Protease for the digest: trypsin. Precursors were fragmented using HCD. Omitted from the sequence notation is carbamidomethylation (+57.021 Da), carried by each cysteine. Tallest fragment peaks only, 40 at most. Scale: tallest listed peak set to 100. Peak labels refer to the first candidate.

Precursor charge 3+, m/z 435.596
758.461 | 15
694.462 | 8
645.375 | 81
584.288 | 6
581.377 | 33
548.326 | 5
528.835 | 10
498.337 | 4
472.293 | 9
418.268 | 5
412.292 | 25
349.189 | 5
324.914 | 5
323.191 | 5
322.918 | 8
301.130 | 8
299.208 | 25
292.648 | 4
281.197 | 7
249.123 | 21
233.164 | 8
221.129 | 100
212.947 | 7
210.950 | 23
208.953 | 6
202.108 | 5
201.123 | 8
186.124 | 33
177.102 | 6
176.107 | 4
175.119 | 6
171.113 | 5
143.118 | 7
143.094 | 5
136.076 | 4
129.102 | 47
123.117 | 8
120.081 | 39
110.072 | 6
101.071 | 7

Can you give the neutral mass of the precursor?
The value is 1303.766 Da, the product of (m/z − 1.00728) and 3.

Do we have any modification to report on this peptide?
Reportable modification: yes; oxidation on M9.

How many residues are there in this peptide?
Number of residues: 11.

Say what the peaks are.
y1 = 175.119 | y4 = 548.326 | y5 = 645.375 | y5^2 = 323.191 | y6 = 758.461 | y8^2 = 472.293 | y9^2 = 528.835 | b2 = 249.123 | y5-CH4SO = 581.377 | y6-CH4SO = 694.462 | a2 = 221.129 | internal IG-CO = 143.118 | internal IG = 171.113 | internal GK = 186.124 | internal IGK = 299.208 | internal IGKI = 412.292 | immonium F = 120.081

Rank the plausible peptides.
TFIGKIPIM(+15.99)LR
How sure: almost certain

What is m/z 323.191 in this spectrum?
Ion: y5^2. m/z: 323.191. Corresponds to the last 5 residues (PIMLR), charge 2+.

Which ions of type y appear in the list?
y1, y4, y5, y6, y8 and y9.